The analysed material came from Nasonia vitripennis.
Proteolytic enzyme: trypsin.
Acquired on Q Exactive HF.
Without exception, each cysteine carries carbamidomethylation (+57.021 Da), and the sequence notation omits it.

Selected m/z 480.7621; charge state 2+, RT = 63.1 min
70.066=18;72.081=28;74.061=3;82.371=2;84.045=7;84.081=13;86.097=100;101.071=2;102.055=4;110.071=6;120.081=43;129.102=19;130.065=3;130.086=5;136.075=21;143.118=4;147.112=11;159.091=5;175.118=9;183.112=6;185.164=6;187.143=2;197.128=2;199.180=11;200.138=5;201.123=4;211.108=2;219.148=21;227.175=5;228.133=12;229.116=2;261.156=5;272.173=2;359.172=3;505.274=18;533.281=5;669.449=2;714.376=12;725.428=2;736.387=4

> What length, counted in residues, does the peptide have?
Number of residues: 8.

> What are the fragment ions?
{"y1": 147.112, "y2": 261.156, "y4": 505.274, "b2": 228.133, "y1-H2O": 129.102, "y1-NH3": 130.086, "b2-NH3": 211.108, "a2": 200.138, "internal LD-CO": 201.123, "internal LD": 229.116, "internal PFN": 359.172, "imm(P)": 70.066, "imm(K-NH3)": 84.081, "imm(L/I)": 86.097, "imm(F)": 120.081}

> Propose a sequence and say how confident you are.
- LNLDPFNK [99%]

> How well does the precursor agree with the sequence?
Calculated m/z 480.7611 implies an error of +2.1 ppm.

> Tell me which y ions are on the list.
y1, y2 and y4.

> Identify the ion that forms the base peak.
m/z 86.097 is assigned as imm(L/I), that is, the immonium ion of leucine or isoleucine.